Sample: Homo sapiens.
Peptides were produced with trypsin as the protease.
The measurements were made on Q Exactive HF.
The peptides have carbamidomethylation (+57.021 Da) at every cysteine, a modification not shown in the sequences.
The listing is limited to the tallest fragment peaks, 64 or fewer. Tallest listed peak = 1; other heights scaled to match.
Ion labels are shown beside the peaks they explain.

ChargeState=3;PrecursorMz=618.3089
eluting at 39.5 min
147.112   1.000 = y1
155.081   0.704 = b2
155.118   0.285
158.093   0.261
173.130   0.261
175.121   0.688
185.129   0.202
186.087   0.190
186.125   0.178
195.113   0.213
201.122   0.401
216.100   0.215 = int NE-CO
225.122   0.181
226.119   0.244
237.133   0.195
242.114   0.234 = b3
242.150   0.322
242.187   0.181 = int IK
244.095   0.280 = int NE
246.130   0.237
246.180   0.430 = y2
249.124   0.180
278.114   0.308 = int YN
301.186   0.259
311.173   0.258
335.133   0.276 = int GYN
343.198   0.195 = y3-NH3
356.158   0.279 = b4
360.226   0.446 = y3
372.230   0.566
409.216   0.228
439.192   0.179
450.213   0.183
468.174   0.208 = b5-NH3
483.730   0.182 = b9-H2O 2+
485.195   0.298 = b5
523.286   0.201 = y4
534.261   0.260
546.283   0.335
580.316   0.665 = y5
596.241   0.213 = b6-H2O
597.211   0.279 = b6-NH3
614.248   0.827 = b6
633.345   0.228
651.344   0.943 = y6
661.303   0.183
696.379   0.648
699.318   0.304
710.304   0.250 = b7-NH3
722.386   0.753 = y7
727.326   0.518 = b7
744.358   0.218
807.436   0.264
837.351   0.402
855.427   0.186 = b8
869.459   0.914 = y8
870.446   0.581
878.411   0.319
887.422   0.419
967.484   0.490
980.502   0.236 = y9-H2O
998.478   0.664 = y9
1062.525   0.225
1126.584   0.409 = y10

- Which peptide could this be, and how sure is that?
  PGSNEEIKEFAAGYNVK (very strong, 99%)